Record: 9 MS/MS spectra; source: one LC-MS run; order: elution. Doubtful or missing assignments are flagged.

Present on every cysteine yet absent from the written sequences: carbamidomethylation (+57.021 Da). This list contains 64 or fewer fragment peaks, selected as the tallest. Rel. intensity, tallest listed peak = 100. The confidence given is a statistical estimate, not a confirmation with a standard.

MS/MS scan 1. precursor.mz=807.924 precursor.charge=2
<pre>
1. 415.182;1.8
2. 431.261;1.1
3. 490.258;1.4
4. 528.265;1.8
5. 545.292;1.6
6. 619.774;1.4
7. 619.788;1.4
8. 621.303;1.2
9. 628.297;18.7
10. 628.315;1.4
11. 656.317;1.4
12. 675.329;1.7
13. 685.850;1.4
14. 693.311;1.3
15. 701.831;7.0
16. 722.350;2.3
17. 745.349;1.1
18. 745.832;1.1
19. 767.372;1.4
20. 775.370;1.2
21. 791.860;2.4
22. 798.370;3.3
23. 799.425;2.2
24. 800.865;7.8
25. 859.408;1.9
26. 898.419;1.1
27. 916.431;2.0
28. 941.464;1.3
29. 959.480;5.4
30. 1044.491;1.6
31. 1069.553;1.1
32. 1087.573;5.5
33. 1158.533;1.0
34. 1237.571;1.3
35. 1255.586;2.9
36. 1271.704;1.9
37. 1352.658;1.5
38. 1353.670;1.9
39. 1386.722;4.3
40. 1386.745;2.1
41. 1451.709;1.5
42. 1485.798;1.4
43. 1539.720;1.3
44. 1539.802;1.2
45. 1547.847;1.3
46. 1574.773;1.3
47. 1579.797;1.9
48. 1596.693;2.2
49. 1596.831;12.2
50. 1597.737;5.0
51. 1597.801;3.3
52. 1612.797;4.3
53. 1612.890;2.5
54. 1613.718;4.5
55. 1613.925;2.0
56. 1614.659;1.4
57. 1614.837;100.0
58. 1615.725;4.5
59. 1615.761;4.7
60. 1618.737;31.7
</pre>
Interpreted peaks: 431.26 (y4), 675.33 (y6 +ED), 959.48 (y9 +GNL), 1087.57 (y10 +K), 1271.70 (y12 +AL), 1386.72 (y13 +D), 1485.80 (y14 +V), 415.18 (b4), 528.27 (b5 +L), 1069.55 (b10), 628.32 (b12^2+ +DA), 941.46 (y9-18), 1451.71 (b14-17), 1614.84 (prec)
ID: EVDALKGNLEDANVK
Estimated confidence: fairly high, 90%
Also possible: -
Matched intensity: 45%

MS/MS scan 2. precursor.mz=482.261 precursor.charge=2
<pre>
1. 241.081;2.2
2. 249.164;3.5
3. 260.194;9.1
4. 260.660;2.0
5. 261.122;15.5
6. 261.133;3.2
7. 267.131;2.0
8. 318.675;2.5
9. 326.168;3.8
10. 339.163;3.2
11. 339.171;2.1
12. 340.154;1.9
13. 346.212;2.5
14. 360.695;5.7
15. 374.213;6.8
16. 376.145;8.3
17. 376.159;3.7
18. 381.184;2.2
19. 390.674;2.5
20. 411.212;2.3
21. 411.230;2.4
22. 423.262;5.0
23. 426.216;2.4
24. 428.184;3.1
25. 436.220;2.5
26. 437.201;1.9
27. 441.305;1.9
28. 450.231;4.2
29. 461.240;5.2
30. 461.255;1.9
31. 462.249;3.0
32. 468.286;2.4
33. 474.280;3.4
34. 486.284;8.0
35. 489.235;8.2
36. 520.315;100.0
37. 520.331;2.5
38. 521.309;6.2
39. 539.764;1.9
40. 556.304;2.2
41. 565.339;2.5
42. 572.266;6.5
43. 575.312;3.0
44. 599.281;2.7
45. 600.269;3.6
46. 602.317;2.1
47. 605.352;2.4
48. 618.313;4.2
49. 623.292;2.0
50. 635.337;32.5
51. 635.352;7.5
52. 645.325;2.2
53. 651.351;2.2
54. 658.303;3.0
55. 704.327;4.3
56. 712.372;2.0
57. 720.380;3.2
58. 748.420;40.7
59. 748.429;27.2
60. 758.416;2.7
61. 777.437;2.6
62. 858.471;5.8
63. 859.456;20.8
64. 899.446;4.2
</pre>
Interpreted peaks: 260.19 (y2 +IK), 423.26 (y3 +Y), 520.32 (y4 +P), 260.66 (y4^2+), 635.34 (y5 +D), 748.42 (y6 +L), 704.33 (b6), 618.31 (y5-17), 858.47 (y7-18), 859.46 (y7-17), 261.12 (int PY), 489.24 (int LDPY)
ID: SQLDPYIK
Estimated confidence: low, 50%
Also possible: SQIDPYIK [low, 50%]

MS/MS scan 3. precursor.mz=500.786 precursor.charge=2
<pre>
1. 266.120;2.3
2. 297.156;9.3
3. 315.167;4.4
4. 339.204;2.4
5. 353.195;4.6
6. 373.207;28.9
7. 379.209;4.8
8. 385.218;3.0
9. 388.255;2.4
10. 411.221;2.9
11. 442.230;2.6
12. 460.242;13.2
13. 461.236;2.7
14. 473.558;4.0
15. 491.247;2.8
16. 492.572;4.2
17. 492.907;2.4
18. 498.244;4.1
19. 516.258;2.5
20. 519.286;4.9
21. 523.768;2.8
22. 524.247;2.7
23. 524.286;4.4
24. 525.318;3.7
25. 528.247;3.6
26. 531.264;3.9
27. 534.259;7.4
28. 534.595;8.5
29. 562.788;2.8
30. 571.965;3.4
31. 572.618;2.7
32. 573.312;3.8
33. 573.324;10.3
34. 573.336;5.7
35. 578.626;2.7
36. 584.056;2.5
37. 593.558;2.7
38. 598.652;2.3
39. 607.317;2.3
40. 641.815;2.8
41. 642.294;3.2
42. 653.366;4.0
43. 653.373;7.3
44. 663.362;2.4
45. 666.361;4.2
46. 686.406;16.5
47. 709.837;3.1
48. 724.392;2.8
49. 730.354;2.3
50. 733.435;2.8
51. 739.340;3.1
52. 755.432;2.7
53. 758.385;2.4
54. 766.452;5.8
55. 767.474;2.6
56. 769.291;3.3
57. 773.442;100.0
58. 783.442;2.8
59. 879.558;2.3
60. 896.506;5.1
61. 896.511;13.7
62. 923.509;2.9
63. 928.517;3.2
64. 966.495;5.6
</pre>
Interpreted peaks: 373.21 (y3 +PEK), 460.24 (y4 +S), 573.32 (y5 +L), 686.41 (y6 +L), 773.44 (y7 +S), 315.17 (b3 +NIS), 442.23 (y4-18), 755.43 (y7-18), 297.16 (b3-18), 411.22 (b4-17)
ID: NISLLSPEK
Estimated confidence: high, 99%
Also possible: -
Matched intensity: 49%

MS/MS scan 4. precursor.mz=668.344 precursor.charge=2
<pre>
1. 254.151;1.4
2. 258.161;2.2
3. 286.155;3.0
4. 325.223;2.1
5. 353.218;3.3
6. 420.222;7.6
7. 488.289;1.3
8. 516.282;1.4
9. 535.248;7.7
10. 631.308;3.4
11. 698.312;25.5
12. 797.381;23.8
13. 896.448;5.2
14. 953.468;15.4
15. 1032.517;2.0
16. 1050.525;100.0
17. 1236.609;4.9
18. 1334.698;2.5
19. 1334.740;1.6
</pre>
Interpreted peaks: 420.22 (y4), 535.25 (y5 +D), 698.31 (y6 +Y), 797.38 (y7 +V), 896.45 (y8 +V), 953.47 (y9 +G), 1050.53 (y10 +P), 1236.61 (y11 +W), 286.16 (b2 +VW), 1032.52 (y10-18), 258.16 (a2), 254.15 (int PGV), 353.22 (int PGVV), 516.28 (int PGVVY), 631.31 (int PGVVYD)
ID: VWPGVVYDSGTR
Estimated confidence: high, 99%
Also possible: -
Matched intensity: 96%

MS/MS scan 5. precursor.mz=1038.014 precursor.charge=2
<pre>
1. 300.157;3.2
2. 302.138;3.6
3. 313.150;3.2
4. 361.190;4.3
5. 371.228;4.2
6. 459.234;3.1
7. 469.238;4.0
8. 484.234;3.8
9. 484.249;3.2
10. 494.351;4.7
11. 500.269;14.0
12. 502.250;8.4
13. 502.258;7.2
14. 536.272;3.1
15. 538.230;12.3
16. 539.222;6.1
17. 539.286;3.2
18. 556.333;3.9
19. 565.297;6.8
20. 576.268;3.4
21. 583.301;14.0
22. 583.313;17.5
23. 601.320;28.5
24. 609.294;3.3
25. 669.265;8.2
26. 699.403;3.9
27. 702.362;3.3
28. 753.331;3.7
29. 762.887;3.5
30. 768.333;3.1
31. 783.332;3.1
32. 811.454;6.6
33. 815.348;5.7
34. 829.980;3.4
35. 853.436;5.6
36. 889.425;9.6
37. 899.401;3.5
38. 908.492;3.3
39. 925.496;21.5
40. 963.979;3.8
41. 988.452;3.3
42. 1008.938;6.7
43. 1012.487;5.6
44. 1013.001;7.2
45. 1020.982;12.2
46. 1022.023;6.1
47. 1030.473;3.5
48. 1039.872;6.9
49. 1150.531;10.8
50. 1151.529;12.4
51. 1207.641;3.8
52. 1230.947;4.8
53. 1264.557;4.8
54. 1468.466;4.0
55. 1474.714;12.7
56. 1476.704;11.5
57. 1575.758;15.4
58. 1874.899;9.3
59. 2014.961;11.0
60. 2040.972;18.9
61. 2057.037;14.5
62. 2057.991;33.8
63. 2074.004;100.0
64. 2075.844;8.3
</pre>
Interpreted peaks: 538.23 (y5), 669.27 (y6 +M), 768.33 (y7 +V), 1150.53 (y11), 1264.56 (y12 +N), 1474.71 (y14 +PI), 1575.76 (y15 +T), 1874.90 (y18 +VAE), 371.23 (b4), 500.27 (b5 +E), 601.32 (b6 +T), 811.45 (b8 +PI), 925.50 (b9 +N), 583.31 (b6-18), 300.16 (int VAE), 1151.53 (y11 13C)
ID: TVVAETPINPGEVVMCGSSK
Estimated confidence: fairly high, 90%
Also possible: -
Matched intensity: 31%

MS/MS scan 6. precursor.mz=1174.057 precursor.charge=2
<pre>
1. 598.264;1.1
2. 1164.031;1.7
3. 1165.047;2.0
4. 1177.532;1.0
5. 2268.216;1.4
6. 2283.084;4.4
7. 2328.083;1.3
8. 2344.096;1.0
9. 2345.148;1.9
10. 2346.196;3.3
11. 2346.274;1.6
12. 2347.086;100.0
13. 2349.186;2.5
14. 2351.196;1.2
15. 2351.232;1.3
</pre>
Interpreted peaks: 598.26 (b5), 1165.05 (prec-18^2+), 2347.09 (prec)
ID: LAM[Oxidation]EHPEMFAAVVSVCAPTDR
Estimated confidence: low, 55%
Also possible: -

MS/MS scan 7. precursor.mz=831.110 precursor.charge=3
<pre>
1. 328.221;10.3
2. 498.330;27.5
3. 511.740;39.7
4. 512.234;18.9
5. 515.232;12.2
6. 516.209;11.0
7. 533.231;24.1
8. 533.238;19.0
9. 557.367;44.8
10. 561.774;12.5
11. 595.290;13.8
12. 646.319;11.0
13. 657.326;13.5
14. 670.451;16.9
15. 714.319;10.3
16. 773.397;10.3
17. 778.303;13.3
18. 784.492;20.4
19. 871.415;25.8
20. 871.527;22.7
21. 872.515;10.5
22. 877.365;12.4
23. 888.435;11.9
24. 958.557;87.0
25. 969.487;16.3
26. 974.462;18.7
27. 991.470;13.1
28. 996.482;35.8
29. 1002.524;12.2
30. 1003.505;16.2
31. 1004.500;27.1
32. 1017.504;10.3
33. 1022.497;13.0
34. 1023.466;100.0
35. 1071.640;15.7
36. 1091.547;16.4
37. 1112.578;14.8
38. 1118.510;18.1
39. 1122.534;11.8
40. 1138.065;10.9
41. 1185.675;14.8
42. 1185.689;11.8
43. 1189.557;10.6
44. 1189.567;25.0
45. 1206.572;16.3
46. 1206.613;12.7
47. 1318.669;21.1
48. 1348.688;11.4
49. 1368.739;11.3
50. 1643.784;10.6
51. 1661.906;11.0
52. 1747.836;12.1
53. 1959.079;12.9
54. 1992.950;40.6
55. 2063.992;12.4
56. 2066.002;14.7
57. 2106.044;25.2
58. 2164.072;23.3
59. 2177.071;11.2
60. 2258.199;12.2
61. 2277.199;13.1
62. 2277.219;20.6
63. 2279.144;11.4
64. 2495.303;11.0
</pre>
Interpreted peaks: 557.37 (y5), 670.45 (y6 +L), 784.49 (y7 +N), 871.53 (y8 +S), 958.56 (y9 +S), 1071.64 (y10 +I), 1185.69 (y11 +N), 1959.08 (y18), 533.24 (b5), 2258.20 (y21-18), 515.23 (b5-18), 516.21 (b5-17), 1118.51 (b10-18), 1189.56 (b11-18), 657.33 (int PGYPIE)
ID: TNPGYPIEYTAVNISSNLPVTIK
Estimated confidence: fairly high, 90%
Also possible: -
Matched intensity: 27%

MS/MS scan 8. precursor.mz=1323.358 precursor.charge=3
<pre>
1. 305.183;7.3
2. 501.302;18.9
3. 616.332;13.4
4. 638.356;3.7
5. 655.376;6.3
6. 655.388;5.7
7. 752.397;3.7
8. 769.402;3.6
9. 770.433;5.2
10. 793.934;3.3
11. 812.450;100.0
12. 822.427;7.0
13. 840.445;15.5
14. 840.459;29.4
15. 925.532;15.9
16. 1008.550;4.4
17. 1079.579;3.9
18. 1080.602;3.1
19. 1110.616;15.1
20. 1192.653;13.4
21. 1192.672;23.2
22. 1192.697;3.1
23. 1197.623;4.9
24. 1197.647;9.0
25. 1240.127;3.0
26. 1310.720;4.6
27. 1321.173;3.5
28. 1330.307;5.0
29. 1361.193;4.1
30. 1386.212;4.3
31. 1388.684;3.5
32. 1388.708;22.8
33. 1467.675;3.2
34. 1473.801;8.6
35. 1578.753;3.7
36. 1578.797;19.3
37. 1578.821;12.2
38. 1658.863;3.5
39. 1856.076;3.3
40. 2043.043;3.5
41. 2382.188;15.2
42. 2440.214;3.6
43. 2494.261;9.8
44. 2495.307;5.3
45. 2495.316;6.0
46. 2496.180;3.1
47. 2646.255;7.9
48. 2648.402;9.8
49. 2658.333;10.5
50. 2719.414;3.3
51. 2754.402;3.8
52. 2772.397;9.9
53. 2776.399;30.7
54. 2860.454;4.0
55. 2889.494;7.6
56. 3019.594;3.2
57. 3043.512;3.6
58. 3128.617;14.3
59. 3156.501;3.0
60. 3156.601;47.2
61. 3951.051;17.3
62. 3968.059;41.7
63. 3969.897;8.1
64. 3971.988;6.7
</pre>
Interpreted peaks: 305.18 (y3 +TGK), 501.30 (y5 +PV), 616.33 (y6 +D), 812.45 (y8 +PV), 925.53 (y9 +I), 1110.62 (y11 +GQ), 1197.65 (y12 +S), 1310.72 (y13 +I), 1473.80 (y14 +Y), 793.93 (y15^2+ +L), 2719.41 (y26), 2776.40 (y27 +G), 1388.71 (y27^2+), 2889.49 (y28 +I), 3128.62 (y31 +PAA), 655.38 (b6), 840.46 (b8 +NA), 1008.55 (b10 +PA), 1079.58 (b11 +A), 1192.67 (b12 +I), 2382.19 (b24), 2495.31 (b25 +L), 2658.33 (b26 +Y), 3043.51 (b30), 3156.60 (b31 +I), 638.36 (b6-17), 752.40 (b7-17), 1578.82 (b16-18), 2754.40 (b27-17), 3968.06 (prec)
ID: NIINTVNAPAAIGPYSQANMANGVLYISGQIPVDPVTGK
Estimated confidence: fairly high, 90%
Also possible: -
Matched intensity: 70%

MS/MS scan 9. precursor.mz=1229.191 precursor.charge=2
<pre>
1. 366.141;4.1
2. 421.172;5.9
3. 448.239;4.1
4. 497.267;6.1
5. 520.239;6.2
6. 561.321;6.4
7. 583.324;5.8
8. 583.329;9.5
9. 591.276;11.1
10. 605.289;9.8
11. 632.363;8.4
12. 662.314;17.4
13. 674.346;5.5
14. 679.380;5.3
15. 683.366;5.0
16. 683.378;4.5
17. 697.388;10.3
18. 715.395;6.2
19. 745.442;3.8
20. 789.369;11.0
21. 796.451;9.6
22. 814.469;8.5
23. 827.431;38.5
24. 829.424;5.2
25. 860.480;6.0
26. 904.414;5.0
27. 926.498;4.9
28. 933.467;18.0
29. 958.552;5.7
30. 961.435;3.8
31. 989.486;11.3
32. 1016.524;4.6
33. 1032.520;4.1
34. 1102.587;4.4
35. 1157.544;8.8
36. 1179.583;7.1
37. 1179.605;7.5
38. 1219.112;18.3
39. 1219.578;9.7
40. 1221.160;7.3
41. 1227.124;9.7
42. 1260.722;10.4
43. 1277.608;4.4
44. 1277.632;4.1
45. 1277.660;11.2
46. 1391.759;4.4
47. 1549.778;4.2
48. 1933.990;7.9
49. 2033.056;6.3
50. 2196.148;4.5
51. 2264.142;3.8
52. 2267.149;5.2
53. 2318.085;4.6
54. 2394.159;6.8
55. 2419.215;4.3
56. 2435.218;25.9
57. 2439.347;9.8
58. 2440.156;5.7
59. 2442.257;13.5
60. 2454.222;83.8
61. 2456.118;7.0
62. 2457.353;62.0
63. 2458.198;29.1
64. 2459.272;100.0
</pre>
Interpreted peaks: 448.24 (y4), 561.32 (y5 +L), 632.36 (y6 +A), 745.44 (y7 +L), 958.55 (y9 +NV), 715.40 (b7), 814.47 (b8 +V), 1102.59 (b11 +NSS), 497.27 (b5-18), 697.39 (b7-18), 796.45 (b8-18), 2457.35 (prec)
ID: SIQSVTVVNSSGGGILNVLALTAEK
Estimated confidence: fairly high, 90%
Also possible: -
Matched intensity: 18%
Probable co-eluting peptide: LNVNELINGNYLISLDLDNGQK (2+), giving 674.35 (y6), 683.37 (b6), 789.37 (y7), 989.49 (y9), 1549.78 (y14)

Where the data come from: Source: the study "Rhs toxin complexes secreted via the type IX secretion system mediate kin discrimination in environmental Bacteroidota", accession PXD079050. Sample organism: Chryseobacterium nematophagum. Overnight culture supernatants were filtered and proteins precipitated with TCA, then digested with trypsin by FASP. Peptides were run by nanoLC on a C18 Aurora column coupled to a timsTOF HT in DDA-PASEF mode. Recorded for this sample: material: culture supernatant (secreted proteins); genotype: wild type; time: overnight culture; extract: TCA precipitation. The proteins were cleaved with trypsin. Instrument used: timsTOF HT.